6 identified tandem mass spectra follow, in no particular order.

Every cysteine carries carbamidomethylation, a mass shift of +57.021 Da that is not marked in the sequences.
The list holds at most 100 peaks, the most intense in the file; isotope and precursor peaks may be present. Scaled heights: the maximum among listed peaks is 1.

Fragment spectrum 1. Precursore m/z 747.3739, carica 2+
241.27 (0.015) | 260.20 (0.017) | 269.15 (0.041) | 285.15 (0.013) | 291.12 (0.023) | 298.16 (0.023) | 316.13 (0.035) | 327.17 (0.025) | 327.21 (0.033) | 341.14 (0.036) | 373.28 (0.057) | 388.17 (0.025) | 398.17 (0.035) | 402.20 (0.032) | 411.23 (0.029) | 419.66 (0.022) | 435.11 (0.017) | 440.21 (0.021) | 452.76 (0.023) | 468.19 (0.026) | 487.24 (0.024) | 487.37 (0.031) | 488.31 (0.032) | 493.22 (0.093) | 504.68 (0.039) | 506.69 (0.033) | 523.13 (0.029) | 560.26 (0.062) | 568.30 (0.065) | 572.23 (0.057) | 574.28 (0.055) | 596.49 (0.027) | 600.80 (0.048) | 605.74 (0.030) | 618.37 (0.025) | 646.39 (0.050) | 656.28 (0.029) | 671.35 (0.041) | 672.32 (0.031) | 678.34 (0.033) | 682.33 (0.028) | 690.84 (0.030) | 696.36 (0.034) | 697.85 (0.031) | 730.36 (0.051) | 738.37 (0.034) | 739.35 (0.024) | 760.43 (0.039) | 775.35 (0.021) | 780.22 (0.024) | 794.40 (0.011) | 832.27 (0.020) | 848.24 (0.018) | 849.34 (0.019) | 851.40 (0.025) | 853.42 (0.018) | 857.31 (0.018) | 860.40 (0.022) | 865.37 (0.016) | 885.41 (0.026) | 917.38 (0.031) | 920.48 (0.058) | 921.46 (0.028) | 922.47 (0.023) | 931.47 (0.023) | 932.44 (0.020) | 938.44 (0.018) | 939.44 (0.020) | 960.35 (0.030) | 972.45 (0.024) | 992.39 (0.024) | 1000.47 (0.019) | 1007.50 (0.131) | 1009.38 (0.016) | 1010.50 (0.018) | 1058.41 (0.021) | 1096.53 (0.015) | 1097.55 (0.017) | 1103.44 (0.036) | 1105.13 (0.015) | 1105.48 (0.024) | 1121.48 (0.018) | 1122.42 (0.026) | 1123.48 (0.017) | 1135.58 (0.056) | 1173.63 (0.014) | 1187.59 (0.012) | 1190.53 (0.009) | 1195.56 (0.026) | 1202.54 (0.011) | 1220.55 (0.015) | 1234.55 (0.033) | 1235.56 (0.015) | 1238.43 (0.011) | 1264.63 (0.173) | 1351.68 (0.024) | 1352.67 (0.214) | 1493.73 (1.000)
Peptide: AASEKSCNCLLLK
Chance of being right: 99%
Alternatives: none in contention
Calculated mass: 1492.7378 Da
Error: -3.0 ppm
Matched intensity: 47%
Species: Mus musculus
Marked peaks:
y2	260.20
b4-H2O	341.14
y3	373.28
internal-NCL	388.17
internal-CNC	435.11
b5	487.24
y9²⁺	568.30
b6	574.28
y5	646.39
precursor-H2O²⁺	738.37
y6	760.43
y7	920.48
y8	1007.50
b10-H2O	1103.44
b10	1121.48
y9	1135.58
b11	1234.55
y10	1264.63
y11	1351.68
precursor	1493.73

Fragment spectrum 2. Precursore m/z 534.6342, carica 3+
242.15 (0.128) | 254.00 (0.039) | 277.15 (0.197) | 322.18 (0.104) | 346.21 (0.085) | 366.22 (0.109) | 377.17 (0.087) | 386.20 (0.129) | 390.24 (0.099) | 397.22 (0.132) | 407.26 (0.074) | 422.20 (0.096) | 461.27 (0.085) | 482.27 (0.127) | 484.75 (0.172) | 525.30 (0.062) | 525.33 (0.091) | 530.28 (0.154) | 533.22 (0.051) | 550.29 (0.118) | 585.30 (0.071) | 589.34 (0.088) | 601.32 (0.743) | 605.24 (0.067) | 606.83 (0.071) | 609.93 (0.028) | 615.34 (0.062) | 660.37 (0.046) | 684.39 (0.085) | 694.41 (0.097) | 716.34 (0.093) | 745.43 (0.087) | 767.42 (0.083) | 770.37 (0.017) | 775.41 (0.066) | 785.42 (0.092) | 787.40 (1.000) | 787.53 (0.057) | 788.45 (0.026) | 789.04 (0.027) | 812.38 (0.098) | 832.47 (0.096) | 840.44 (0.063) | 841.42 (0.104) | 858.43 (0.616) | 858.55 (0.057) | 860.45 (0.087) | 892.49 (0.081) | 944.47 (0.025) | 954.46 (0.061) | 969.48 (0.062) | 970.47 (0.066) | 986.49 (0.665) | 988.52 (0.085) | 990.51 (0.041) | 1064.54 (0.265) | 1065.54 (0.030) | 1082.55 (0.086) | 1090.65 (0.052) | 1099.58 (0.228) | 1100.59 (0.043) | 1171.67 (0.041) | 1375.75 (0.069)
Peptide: ILYLIQAWAHAFR
Chance of being right: 99%
Alternatives: none in contention
Calculated mass: 1600.8878 Da
Error: -4.4 ppm
Matched intensity: 51%
Species: Mus musculus
Marked peaks:
y2	322.18
b3	390.24
y4	530.28
y9²⁺	550.29
y5	601.32
y10²⁺	606.83
y6-NH3	770.37
y6	787.40
y7-NH3	841.42
y7	858.43
y8-NH3	969.48
y8	986.49
y9-NH3	1082.55
y9	1099.58
y11	1375.75

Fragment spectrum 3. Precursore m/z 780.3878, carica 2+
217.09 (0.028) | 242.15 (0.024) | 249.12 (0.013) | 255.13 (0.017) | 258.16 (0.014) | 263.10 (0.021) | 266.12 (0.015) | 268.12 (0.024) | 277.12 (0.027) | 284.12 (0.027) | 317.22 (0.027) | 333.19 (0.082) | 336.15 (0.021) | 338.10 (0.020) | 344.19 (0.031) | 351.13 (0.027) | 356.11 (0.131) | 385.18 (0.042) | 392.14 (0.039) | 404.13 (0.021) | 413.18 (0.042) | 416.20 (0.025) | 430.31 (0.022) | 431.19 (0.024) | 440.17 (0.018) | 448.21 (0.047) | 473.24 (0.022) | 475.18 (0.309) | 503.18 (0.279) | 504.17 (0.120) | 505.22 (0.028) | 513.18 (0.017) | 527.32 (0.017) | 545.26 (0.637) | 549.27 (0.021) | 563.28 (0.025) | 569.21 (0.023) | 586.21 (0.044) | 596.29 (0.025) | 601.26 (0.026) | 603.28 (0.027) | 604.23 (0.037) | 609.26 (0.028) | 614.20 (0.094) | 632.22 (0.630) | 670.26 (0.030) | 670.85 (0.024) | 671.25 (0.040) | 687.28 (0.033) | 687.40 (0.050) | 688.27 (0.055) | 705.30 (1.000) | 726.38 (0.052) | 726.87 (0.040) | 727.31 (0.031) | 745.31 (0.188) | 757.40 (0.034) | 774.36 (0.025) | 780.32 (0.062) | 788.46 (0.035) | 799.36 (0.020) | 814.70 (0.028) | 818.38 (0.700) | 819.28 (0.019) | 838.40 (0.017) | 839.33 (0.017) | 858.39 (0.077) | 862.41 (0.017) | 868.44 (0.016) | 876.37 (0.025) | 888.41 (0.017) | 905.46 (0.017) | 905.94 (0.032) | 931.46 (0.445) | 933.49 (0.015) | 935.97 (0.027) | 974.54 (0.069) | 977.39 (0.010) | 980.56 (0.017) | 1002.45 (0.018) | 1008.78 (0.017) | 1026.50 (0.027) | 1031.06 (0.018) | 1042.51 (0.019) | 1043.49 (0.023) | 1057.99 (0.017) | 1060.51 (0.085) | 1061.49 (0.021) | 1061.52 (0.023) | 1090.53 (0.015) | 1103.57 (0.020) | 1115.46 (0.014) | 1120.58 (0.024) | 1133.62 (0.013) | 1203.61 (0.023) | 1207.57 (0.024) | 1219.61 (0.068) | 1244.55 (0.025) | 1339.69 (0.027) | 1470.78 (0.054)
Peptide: NNIDEWTEQILGK
Chance of being right: 90%
Alternatives: none in contention
Calculated mass: 1558.7627 Da
Error: -1.1 ppm
Matched intensity: 4%
Species: Mus musculus
Marked peaks:
y3	317.22
y4	430.31
b4-NH3	440.17
b5-NH3	569.21
y6	687.40
y7	788.46
y8	974.54
y9	1103.57

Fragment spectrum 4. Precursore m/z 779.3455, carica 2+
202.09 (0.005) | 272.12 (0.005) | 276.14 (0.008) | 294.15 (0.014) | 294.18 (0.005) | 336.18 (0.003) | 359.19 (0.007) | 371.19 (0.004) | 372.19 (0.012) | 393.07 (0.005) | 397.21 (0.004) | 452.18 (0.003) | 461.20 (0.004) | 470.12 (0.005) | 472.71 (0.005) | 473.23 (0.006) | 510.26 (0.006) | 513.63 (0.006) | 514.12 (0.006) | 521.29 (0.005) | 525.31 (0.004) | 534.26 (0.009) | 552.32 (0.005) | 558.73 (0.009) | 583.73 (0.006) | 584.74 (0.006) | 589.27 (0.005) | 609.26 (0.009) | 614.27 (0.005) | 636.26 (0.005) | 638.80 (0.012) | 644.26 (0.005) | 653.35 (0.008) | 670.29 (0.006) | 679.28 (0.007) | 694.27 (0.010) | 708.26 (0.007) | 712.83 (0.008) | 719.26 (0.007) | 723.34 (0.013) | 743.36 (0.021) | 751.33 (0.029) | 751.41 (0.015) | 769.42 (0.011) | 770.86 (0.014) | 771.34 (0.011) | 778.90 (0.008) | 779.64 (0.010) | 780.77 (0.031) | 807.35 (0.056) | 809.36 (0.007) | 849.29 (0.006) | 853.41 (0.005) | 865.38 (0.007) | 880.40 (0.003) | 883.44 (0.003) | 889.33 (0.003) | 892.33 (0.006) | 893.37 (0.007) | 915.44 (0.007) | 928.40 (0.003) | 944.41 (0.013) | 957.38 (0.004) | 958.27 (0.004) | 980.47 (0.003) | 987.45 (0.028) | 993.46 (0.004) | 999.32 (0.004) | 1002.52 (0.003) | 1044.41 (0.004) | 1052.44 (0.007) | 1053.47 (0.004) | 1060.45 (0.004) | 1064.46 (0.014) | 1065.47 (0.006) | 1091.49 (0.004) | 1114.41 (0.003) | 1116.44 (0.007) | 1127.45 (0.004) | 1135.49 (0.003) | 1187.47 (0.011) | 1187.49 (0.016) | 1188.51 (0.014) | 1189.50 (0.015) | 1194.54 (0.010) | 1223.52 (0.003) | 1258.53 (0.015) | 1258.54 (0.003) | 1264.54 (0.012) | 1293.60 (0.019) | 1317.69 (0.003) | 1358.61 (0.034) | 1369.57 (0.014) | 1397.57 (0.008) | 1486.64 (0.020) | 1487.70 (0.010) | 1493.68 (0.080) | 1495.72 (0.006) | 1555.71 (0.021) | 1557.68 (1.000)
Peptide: AEVAAGDHPTDAEM(+15.99)K
Chance of being right: 90%
Alternatives: none in contention
Calculated mass: 1556.6777 Da
Error: -0.8 ppm
Matched intensity: 65%
Species: Mus musculus
Marked peaks:
y2-H2O	276.14
y2	294.15
y3-CH4SO	359.19
b4	371.19
y8²⁺	472.71
y10²⁺	558.73
y5	609.26
b7	614.27
y13-H2O²⁺	670.29
a8	723.34
b8	751.33
y7	807.35
y8	944.41
b11	1064.46
b12	1135.49
y11	1187.49
y12	1258.53
b13	1264.54
y13-CH4SO	1293.60
y14	1486.64
precursor	1557.68

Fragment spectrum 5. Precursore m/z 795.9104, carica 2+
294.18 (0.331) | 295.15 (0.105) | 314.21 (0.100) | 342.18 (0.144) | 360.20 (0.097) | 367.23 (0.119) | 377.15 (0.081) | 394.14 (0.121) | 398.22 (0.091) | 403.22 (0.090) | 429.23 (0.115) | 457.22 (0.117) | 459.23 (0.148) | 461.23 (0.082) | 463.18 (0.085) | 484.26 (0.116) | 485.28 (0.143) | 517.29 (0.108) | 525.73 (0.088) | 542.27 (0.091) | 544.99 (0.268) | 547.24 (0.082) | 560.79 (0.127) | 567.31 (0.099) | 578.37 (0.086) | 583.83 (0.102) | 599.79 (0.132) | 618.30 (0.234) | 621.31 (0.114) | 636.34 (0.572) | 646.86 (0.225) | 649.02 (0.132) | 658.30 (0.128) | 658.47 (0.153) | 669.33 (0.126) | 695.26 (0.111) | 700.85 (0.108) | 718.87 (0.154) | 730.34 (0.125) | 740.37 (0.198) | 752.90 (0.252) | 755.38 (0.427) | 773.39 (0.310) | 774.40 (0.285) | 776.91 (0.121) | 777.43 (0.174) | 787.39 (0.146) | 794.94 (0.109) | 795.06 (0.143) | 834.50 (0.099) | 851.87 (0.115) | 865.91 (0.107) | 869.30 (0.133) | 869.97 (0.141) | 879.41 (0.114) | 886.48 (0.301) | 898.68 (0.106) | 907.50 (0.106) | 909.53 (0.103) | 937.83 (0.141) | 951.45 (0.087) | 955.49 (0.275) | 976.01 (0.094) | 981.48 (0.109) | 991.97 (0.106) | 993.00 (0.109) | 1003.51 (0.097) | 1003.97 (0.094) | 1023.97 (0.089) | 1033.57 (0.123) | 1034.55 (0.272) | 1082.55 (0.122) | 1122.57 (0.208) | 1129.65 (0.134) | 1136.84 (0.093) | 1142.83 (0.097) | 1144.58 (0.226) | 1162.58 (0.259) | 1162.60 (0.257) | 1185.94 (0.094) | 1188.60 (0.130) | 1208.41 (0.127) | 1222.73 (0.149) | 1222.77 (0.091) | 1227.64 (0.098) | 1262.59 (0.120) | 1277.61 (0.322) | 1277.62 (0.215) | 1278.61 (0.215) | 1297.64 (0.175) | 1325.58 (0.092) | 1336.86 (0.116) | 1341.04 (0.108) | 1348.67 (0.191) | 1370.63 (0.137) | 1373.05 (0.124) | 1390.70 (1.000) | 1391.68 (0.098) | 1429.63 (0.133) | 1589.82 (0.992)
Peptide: SIIDEFLHINDFK
Chance of being right: 99%
Alternatives: none in contention
Calculated mass: 1589.8090 Da
Error: -1.7 ppm
Matched intensity: 29%
Species: Mus musculus
Marked peaks:
y2	294.18
b3	314.21
internal-NDF	377.15
internal-FLH	398.22
b4	429.23
y8²⁺	517.29
y5	636.34
y6-H2O	755.38
y6	773.39
precursor-NH3²⁺	787.39
y7	886.48
b8	955.49
y8	1033.57
y9-H2O	1144.58
y9	1162.60
y10	1277.62
b11	1297.64
y11	1390.70

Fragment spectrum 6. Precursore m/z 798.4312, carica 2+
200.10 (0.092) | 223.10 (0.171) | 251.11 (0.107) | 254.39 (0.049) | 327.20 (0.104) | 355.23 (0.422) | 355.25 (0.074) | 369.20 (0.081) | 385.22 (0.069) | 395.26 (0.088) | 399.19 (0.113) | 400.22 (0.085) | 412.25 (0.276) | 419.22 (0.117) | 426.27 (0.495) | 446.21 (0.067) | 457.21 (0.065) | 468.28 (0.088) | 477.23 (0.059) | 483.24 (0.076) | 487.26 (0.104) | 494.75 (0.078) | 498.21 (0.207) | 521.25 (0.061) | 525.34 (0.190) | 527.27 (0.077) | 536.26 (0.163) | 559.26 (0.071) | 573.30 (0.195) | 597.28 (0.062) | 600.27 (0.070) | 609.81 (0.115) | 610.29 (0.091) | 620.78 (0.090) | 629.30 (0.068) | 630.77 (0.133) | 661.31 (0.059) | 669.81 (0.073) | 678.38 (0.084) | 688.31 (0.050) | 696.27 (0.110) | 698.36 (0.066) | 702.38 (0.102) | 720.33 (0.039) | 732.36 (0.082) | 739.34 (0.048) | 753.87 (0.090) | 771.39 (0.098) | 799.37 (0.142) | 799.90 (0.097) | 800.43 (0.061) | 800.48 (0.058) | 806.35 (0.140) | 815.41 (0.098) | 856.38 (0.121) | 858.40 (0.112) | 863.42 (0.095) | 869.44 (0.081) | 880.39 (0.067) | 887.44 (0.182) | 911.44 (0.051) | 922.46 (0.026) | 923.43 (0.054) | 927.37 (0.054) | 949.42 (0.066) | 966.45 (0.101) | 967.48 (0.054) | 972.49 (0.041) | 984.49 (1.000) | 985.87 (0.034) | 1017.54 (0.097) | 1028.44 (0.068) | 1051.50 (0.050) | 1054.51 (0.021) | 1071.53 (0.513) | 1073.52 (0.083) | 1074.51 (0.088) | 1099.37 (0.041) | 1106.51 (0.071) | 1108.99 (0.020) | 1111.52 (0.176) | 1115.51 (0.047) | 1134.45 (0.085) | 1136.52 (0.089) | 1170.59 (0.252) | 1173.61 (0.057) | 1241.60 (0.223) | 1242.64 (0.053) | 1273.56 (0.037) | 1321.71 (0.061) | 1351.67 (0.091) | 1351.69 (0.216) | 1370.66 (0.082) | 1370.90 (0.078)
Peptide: IIQAVSPQWSTHTK
Chance of being right: 99%
Alternatives: none in contention
Calculated mass: 1594.8467 Da
Error: +0.7 ppm
Matched intensity: 38%
Species: Mus musculus
Marked peaks:
b3	355.23
y3	385.22
b4	426.27
b5	525.34
y9-H2O²⁺	527.27
y9²⁺	536.26
y5	573.30
y7-H2O	869.44
y7	887.44
y8-NH3	967.48
y8	984.49
y9-NH3	1054.51
y9	1071.53
y10	1170.59
y11	1241.60
y12-H2O	1351.67

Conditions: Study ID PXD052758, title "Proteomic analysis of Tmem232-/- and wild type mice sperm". The sample was prepared from Mus musculus. The digest was prepared with trypsin. Acquisition was done on timsTOF Pro. These are deconvoluted peaks, so an ion of higher charge, the precursor included, can appear at its 1+ m/z.